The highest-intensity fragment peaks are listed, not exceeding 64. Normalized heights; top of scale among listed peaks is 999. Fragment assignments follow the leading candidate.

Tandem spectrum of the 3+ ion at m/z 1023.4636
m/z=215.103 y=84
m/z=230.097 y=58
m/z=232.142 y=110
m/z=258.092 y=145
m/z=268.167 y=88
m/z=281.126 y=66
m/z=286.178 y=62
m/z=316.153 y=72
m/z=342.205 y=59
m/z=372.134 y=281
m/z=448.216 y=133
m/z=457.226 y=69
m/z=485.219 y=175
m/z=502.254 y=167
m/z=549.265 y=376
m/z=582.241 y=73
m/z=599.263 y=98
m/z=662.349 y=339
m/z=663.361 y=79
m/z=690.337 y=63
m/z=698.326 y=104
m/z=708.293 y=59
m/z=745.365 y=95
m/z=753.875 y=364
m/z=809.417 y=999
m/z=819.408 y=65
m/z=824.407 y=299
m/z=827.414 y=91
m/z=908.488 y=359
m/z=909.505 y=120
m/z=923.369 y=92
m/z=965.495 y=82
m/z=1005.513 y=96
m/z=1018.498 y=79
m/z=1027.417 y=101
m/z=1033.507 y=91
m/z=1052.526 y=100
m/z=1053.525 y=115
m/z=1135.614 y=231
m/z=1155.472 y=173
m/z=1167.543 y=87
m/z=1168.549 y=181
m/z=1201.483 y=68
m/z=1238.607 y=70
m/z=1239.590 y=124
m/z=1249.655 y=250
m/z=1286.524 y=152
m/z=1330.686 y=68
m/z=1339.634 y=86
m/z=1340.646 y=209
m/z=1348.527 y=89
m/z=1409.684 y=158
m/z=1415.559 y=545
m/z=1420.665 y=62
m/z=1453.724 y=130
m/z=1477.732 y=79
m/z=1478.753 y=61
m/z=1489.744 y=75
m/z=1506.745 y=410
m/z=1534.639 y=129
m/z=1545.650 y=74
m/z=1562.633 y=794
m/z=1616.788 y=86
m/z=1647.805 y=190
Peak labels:
- 232.142: y2
- 448.216: y4
- 549.265: y5
- 662.349: y6
- 809.417: y7
- 908.488: y8
- 1135.614: y10
- 1249.655: y11
- 1409.684: y12
- 1506.745: y13
- 753.875: y13++
- 827.414: y14++
- 215.103: b2
- 1027.417: b8
- 1155.472: b9
- 1286.524: b10
- 1415.559: b11
- 708.293: b11++
- 1562.633: b12
- 1005.513: y9-NH3
- 745.365: y13-NH3++
- 1534.639: a12
- 230.097: int. PC[Carbamidomethyl]-CO
- 258.092: int. PC[Carbamidomethyl]
- 372.134: int. PC[Carbamidomethyl]N
- 485.219: int. PC[Carbamidomethyl]NI
- 599.263: int. PC[Carbamidomethyl]NIN
Call: VDYDFSYHQMEFPC[Carbamidomethyl]NINVFITSEGR
Probability correct: 0.99
PTMs: carbamidomethylation on C14
Elemental formula: C137H194N34O43S2
Calculated mass: 3067.3480 Da
Explained intensity: 65%
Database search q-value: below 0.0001
Protein match: Mini-chromosome maintenance complex-binding protein (MCMBP, Q9BTE3)
Residues: 488-512
Neutral mass: 3067.369 Da
Residues the ladder does not order: V1-D2, Y3-H8, I16-N17, S22-E23, G24-R25

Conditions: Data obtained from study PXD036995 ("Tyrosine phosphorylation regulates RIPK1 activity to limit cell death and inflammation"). The specimen is from Homo sapiens. Recorded for this sample: strain: HEK293T; material: cells; genotype: overexpression of Flag-tagged human RIPK1; treatment: anti-Flag pull-down of Flag-RIPK1; extract: anti-Flag immunoprecipitate, in-gel tryptic digest. The enzyme used for digestion was trypsin. These are HCD spectra acquired on Orbitrap Fusion.